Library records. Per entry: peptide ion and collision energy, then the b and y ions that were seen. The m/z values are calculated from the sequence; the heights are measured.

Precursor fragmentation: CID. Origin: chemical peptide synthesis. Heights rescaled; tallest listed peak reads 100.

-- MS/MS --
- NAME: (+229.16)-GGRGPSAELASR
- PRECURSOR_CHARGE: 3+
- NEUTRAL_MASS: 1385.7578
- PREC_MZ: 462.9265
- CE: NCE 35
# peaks
167.098 2 [y3++], 175.119 18 [y1], 223.640 2 [y4++], 250.661 31 [b3++], 262.151 9 [y2], 279.172 11 [b4++], 287.192 2 [b1], 288.161 2 [y5++], 323.680 1 [y6++], 327.698 5 [b5++],
333.188 19 [y3], 344.213 11 [b2], 367.196 2 [y7++], 371.214 13 [b6++], 406.732 13 [b7++], 415.722 14 [y8++], 444.233 21 [y9++], 446.272 94 [y4], 471.254 58 [b8++], 500.314 4 [b3],
522.283 7 [y10++], 527.796 52 [b9++], 550.794 9 [y11++], 557.336 11 [b4], 563.314 98 [b10++], 575.315 54 [y5], 606.830 100 [b11++], 646.352 25 [y6], 654.388 3 [b5], 733.384 10 [y7],
812.458 1 [b7], 830.437 11 [y8], 887.458 10 [y9], 941.500 1 [b8]

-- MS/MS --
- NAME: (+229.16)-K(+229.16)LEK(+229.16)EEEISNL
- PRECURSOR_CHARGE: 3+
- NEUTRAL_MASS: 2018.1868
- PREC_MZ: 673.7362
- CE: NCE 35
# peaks
415.281 15 [b3++], 587.428 8 [b1], 593.910 8 [b4++], 658.431 62 [b5++], 722.953 31 [b6++], 787.474 54 [b7++], 844.016 100 [b8++], 887.532 38 [b9++], 944.553 85 [b10++]

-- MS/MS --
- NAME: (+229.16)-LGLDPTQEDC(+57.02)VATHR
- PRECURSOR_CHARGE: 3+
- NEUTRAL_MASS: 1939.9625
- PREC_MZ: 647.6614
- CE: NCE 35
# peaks
312.178 5 [y2], 343.254 2 [b1], 372.185 6 [y6++], 400.276 2 [b2], 413.226 19 [y3], 429.698 4 [y7++], 484.263 27 [y4], 494.219 3 [y8++], 513.360 8 [b3], 558.249 6 [y9++],
583.331 11 [y5], 608.772 5 [y10++], 628.387 100 [b4], 657.299 27 [y11++], 725.440 3 [b5], 743.362 14 [y6], 799.865 2 [y14++], 826.487 14 [b6], 858.389 19 [y7], 883.933 3 [b14++],
954.546 8 [b7], 987.431 17 [y8], 1083.588 3 [b8], 1115.490 6 [y9], 1198.615 6 [b9], 1358.646 1 [b10]

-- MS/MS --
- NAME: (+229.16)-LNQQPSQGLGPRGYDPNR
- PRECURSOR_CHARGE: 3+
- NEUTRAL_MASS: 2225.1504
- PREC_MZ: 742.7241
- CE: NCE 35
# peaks
386.215 17 [y3], 713.414 2 [b4], 721.326 2 [y6], 920.979 100 [b15++], 942.459 1 [y17++], 1026.527 2 [b17++]

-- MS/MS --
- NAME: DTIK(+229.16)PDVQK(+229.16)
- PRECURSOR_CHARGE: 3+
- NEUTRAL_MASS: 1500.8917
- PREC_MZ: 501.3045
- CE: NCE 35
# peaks
188.642 4 [y1++], 217.082 5 [b2], 252.671 4 [y2++], 302.205 6 [y3++], 330.166 13 [b3], 344.216 47 [b4++], 359.718 1 [y4++], 376.276 27 [y1], 392.742 5 [b5++], 408.245 100 [y5++],
450.255 5 [b6++], 563.819 21 [b8++], 586.874 14 [y6++], 603.403 6 [y3], 643.416 5 [y7++], 687.424 71 [b4], 718.430 3 [y4], 815.482 38 [y5], 899.504 1 [b6]

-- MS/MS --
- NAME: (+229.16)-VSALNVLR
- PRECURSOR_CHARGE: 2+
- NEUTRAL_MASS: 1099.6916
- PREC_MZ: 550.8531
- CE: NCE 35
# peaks
175.119 37 [y1], 288.203 5 [y2], 329.239 40 [b1], 387.271 7 [y3], 416.271 16 [b2], 487.308 28 [b3], 501.314 7 [y4], 600.392 24 [b4], 614.398 10 [y5], 685.436 17 [y6],
714.435 90 [b5], 772.468 100 [y7], 813.503 94 [b6], 926.587 85 [b7]

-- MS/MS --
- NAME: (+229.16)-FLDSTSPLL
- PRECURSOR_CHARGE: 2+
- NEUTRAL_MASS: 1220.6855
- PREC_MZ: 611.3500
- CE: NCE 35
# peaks
245.186 2 [y2], 342.239 58 [y3], 429.271 7 [y4], 490.323 4 [b2], 530.318 2 [y5], 605.350 1 [b3], 692.382 2 [b4], 732.377 2 [y7], 793.429 8 [b5], 880.461 100 [b6],
1090.598 5 [b8]

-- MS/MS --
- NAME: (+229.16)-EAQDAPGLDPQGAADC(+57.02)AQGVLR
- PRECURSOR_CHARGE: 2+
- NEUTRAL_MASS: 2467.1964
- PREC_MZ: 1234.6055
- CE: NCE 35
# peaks
430.250 2 [b2], 558.308 4 [b3], 673.335 38 [b4], 744.373 13 [b5], 803.419 17 [y7], 898.447 2 [b7], 918.446 2 [y8], 989.483 2 [y9], 1011.531 5 [b8], 1060.520 1 [y10],
1117.542 4 [y11], 1126.558 91 [b9], 1342.653 100 [y13], 1351.669 1 [b11], 1457.680 4 [y14], 1479.728 1 [b13], 1550.765 1 [b14], 1627.786 2 [y16], 1665.792 6 [b15], 1724.839 9 [y17],
1795.876 15 [y18]

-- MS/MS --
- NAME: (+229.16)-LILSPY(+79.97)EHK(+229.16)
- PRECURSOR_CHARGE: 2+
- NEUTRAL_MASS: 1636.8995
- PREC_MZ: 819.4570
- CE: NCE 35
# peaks
343.254 34 [b1], 376.276 71 [y1], 443.207 2 [y4++], 456.338 62 [b2], 491.733 6 [y5++], 513.335 27 [y2], 535.250 7 [y6++], 569.422 80 [b3], 591.792 3 [y7++], 631.823 10 [b8++],
642.377 10 [y3], 648.334 5 [y8++], 656.454 93 [b4], 753.507 8 [b5], 885.407 10 [y4], 982.460 100 [y5], 1069.492 89 [y6], 1125.579 12 [b7], 1182.576 40 [y7], 1262.638 26 [b8],
1295.660 18 [y8]

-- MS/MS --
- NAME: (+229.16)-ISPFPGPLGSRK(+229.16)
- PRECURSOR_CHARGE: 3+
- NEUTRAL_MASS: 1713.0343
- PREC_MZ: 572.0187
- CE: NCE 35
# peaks
188.642 3 [y1++], 338.719 3 [y4++], 343.254 33 [b1], 376.276 13 [y1], 395.261 1 [y5++], 430.286 30 [b2], 443.787 8 [y6++], 472.298 2 [y7++], 520.824 34 [y8++], 527.339 1 [b3],
594.359 8 [y9++], 642.885 78 [y10++], 669.890 6 [b11++], 674.407 46 [b4], 676.430 6 [y4], 686.401 100 [y11++], 771.460 9 [b5], 789.514 2 [y5], 828.482 21 [b6], 886.567 2 [y6],
943.589 3 [y7], 1038.619 1 [b8], 1040.641 8 [y8]

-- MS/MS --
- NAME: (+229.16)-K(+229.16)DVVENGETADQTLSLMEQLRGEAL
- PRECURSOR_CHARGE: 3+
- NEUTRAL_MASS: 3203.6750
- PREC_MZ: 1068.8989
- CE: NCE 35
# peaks
351.731 9 [b2++], 401.265 3 [b3++], 450.800 3 [b4++], 458.248 1 [y8++], 515.321 10 [b5++], 523.769 1 [y9++], 545.304 12 [y5], 572.342 9 [b6++], 587.428 4 [b1], 600.853 6 [b7++],
658.388 10 [y6], 665.374 15 [b8++], 702.455 13 [b2], 715.898 13 [b9++], 751.417 14 [b10++], 786.447 14 [y7], 794.922 1 [y14++], 801.523 6 [b3], 808.930 100 [b11++], 872.960 49 [b12++],
887.954 2 [y16++], 900.592 11 [b4], 915.489 43 [y8], 923.483 41 [b13++], 938.478 3 [y17++], 980.025 36 [b14++], 1023.541 31 [b15++], 1029.635 13 [b5], 1031.510 4 [y19++], 1046.530 35 [y9],
1080.083 10 [b16++], 1143.677 6 [b6], 1145.604 24 [b17++], 1159.614 20 [y10], 1200.699 6 [b7], 1202.587 1 [y22++], 1210.125 23 [b18++], 1246.646 51 [y11], 1274.154 18 [b19++], 1309.634 2 [y24++],
1329.741 10 [b8], 1330.696 22 [b20++], 1359.730 19 [y12], 1408.747 7 [b21++], 1430.789 4 [b9], 1437.258 1 [b22++], 1460.778 16 [y13], 1501.826 9 [b10], 1537.297 1 [b24++], 1588.836 11 [y14],
1616.853 5 [b11], 1703.863 7 [y15], 1744.912 2 [b12], 1774.900 3 [y16], 1875.948 2 [y17]

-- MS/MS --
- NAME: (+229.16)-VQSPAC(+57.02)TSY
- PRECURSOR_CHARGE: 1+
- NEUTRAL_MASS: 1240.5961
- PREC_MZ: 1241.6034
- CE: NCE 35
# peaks
457.297 60 [b2], 530.192 5 [y4], 544.329 97 [b3], 641.382 6 [b4], 698.281 50 [y6], 712.419 48 [b5], 785.313 17 [y7], 872.450 86 [b6], 913.372 17 [y8], 973.497 85 [b7],
1060.529 100 [b8]

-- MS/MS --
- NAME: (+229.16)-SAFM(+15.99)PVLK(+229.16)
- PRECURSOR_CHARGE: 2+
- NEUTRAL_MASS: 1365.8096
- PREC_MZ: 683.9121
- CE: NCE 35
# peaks
317.202 29 [b1], 343.244 1 [y4++], 376.276 90 [y1], 388.239 44 [b2], 489.360 80 [y2], 490.296 22 [y6++], 535.308 100 [b3], 588.428 20 [y3], 685.481 7 [y4], 779.396 2 [b5],
832.516 31 [y5], 878.464 20 [b6], 979.585 20 [y6], 991.548 36 [b7], 1050.622 14 [y7]

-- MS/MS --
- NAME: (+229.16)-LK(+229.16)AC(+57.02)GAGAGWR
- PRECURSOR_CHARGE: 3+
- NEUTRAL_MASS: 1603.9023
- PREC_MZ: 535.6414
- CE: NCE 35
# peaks
175.119 8 [y1], 343.254 9 [b1], 350.760 15 [b2++], 361.198 2 [y2], 386.278 18 [b3++], 417.687 1 [y8++], 418.220 2 [y3], 466.294 24 [b4++], 489.257 2 [y4], 494.804 17 [b5++],
530.323 3 [b6++], 546.278 8 [y5], 558.834 23 [b7++], 594.352 35 [b8++], 617.315 6 [y6], 622.863 100 [b9++], 631.835 37 [y10++], 674.337 13 [y7], 700.512 2 [b2], 715.903 37 [b10++],
771.549 1 [b3], 834.368 6 [y8], 905.405 8 [y9], 1244.719 1 [b9]